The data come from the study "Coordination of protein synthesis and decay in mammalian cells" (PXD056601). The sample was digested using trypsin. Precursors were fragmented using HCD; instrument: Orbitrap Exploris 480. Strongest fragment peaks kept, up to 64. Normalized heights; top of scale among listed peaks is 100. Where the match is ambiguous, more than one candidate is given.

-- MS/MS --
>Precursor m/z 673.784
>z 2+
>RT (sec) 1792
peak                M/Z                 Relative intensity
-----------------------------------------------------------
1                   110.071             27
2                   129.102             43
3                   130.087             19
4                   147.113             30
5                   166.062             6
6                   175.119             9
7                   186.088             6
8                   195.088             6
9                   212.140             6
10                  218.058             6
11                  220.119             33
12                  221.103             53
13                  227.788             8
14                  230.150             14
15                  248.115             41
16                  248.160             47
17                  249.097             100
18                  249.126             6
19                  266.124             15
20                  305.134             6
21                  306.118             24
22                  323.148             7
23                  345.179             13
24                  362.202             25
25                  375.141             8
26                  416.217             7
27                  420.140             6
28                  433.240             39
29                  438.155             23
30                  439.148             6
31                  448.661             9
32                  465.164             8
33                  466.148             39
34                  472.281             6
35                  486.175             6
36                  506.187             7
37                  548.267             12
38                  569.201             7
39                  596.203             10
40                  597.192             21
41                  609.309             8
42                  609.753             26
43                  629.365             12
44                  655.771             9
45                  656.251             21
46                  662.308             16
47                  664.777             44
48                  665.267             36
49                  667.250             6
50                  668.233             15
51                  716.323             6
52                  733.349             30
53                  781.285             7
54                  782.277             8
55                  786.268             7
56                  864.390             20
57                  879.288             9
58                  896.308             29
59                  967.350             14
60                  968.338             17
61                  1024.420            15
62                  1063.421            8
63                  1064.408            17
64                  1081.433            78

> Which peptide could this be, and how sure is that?
QHGC[Carbamidomethyl]MANDANTK
P(correct): 0.99
Also possible: none in contention

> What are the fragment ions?
- imm. H, 110.071
- y1-H2O, 129.102
- y1-NH3, 130.087
- y1, 147.113
- internal-AN, 186.088
- internal-HG, 195.088
- internal-GC[Carbamidomethyl], 218.058
- y2-H2O, 230.150
- b2-H2O, 248.115
- y2, 248.160
- b2-NH3, 249.097
- b2, 266.124
- b3-H2O, 305.134
- b3-NH3, 306.118
- b3, 323.148
- y3-NH3, 345.179
- y3, 362.202
- y4-NH3, 416.217
- internal-GC[Carbamidomethyl]MA, 420.140
- y4, 433.240
- b8-H2O^2+, 448.661
- b4-H2O, 465.164
- b4-NH3, 466.148
- y5, 548.267
- b5-H2O, 596.203
- b5-NH3, 597.192
- y11^2+, 609.753
- y6, 662.308
- parent-H2O^2+, 664.777
- parent-NH3^2+, 665.267
- b6-H2O, 667.250
- b6-NH3, 668.233
- y7-NH3, 716.323
- y7, 733.349
- b7-H2O, 781.285
- b7-NH3, 782.277
- y8, 864.390
- b8-H2O, 896.308
- b9-H2O, 967.350
- b9-NH3, 968.338
- y9, 1024.420
- y10-H2O, 1063.421
- y10-NH3, 1064.408
- y10, 1081.433

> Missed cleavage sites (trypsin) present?
No missed cleavages.

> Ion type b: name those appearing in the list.
b2 and b3.